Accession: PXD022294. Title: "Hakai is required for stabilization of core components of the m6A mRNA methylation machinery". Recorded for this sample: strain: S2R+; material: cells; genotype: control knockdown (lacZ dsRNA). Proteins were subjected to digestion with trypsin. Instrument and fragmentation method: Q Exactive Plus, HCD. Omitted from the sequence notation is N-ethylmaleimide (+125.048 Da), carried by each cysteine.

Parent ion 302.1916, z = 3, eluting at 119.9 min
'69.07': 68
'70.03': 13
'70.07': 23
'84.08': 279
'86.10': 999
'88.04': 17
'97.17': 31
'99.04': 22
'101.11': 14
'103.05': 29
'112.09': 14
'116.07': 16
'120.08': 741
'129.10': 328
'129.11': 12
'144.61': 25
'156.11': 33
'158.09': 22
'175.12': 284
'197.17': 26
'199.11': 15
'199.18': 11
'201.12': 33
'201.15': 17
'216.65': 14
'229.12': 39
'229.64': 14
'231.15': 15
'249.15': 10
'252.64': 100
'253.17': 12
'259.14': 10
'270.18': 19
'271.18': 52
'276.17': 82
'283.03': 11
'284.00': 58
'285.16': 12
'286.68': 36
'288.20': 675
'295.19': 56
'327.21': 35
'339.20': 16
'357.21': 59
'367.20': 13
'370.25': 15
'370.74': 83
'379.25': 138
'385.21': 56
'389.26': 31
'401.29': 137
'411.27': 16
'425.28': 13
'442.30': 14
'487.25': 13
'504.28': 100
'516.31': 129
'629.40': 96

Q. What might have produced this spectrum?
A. FKLDIIR
Posterior probability: 0.98

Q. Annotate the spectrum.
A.
84.08 K-17 immonium
86.10 L/I immonium
88.04 D immonium
101.11 K immonium
112.09 R-17 immonium
120.08 F immonium
144.61 y2^2
158.09 y1-17
175.12 y1
201.12 int. LD-28
201.15 y3^2
229.12 int. LD
252.64 b4^2
259.14 b2-17
271.18 y2-17
276.17 b2
288.20 y2
357.21 b6-17^2
370.25 y6-18^2
370.74 y6-17^2
379.25 y6^2
389.26 b3
401.29 y3
487.25 b4-17
504.28 b4
516.31 y4
629.40 y5

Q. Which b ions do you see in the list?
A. b2, b3 and b4.